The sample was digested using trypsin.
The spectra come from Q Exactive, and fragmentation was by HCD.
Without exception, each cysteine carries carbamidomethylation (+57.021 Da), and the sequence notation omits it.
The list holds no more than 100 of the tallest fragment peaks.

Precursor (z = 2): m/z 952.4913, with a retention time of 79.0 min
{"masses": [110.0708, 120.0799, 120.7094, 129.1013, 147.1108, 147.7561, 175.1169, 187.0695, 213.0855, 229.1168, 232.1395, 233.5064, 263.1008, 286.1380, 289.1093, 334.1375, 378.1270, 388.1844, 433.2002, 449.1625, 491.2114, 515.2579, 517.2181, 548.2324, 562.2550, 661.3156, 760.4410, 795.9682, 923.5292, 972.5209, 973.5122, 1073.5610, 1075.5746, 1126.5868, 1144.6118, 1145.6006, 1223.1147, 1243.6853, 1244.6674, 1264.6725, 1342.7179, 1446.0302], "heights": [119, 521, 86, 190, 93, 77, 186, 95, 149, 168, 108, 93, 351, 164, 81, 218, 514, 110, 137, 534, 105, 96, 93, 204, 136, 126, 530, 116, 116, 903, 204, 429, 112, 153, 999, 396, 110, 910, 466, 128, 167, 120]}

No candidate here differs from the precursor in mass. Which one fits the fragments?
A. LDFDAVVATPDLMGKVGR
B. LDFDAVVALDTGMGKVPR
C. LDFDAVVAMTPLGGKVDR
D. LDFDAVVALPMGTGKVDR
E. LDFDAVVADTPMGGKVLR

A
Matched b and y ion counts: 11 for A, 8 for B, 8 for C, 8 for D and 9 for E.

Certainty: secure, 99%
Identified fragments:
120.08,immonium F
175.12,y1
187.07,int DA
213.09,int PD
229.12,b2
232.14,y2
263.10,int DF
286.14,int DAV
334.14,int FDA
378.13,int DFD
449.16,int DFDA
491.21,b4
562.26,b5
661.32,b6
760.44,y7
972.52,y9
1073.56,y10
1126.59,y11-18
1144.61,y11
1243.69,y12
1342.72,y13